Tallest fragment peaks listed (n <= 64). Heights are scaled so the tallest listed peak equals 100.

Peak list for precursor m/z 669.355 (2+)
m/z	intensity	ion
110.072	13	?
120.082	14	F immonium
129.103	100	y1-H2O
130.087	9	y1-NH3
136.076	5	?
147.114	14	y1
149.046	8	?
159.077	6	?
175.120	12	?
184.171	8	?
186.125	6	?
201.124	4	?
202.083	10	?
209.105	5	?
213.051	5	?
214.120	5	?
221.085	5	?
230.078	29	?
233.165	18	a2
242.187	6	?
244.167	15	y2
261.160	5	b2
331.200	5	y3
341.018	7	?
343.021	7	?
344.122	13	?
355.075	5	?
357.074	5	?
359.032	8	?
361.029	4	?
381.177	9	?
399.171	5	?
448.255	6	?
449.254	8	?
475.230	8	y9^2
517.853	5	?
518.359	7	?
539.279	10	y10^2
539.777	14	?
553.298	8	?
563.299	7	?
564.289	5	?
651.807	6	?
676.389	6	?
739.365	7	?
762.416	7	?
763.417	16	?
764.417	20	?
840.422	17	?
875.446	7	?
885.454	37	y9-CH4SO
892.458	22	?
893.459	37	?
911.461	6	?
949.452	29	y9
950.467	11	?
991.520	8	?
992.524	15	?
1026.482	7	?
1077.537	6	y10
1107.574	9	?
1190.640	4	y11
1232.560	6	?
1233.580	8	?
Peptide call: FLKPM[Oxidation]MATASPK (confidence 65%); else FLKPMM[Oxidation]ATASPK (confidence 35%)
Taxon: Saccharomyces cerevisiae

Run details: The analysed material came from Saccharomyces cerevisiae. Sample details: material: mitochondria; genotype: fmp40 deletion; method: Orbitrap Exploris 480, DDA positive mode. Cleavage enzyme: trypsin. Precursor fragmentation: HCD.